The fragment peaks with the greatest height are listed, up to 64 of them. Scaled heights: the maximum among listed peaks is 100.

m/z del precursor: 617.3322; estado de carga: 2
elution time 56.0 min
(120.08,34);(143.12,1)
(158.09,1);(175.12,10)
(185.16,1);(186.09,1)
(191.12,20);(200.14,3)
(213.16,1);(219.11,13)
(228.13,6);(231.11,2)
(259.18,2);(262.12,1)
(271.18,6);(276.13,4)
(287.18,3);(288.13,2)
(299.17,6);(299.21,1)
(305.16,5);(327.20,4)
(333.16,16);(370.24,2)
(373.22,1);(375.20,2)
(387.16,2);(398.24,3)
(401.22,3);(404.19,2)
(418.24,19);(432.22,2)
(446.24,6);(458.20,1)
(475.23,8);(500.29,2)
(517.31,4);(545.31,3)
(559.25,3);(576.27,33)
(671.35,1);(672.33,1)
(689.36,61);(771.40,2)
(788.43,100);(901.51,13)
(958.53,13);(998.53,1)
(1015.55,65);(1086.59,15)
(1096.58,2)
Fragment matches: 175.12 = y1 +R; 404.19 = y3 +ND; 475.23 = y4 +A; 576.27 = y5 +T; 689.36 = y6 +I; 788.43 = y7 +V; 901.51 = y8 +I; 958.53 = y9 +G; 1015.55 = y10 +G; 1086.59 = y11 +A; 219.11 = b2 +FA; 276.13 = b3 +G; 333.16 = b4 +G; 446.24 = b5 +I; 545.31 = b6 +V; 158.09 = y1-NH3; 387.16 = y3-NH3; 458.20 = y4-NH3; 559.25 = y5-NH3; 671.35 = y6-H2O; 672.33 = y6-NH3; 771.40 = y7-NH3; 998.53 = y10-NH3; 191.12 = a2; 305.16 = a4; 418.24 = a5; 517.31 = a6; 185.16 = internal-IV-CO; 186.09 = internal-AN; 213.16 = internal-IV; 228.13 = internal-GGI; 299.17 = internal-AGGI; 327.20 = internal-GGIV; 120.08 = immonium F
Proposed sequence: FAGGIVITANDR (0.99)
Mods: none; Molecular formula: C54H88N16O17; Monoisotopic mass: 1232.6513 Da; Error: -1.2 ppm; Peptide ends: one end was not made by the enzyme

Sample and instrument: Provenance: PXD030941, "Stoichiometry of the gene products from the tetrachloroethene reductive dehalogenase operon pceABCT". Proteolysis was carried out with trypsin. Measured on Orbitrap Exploris 480.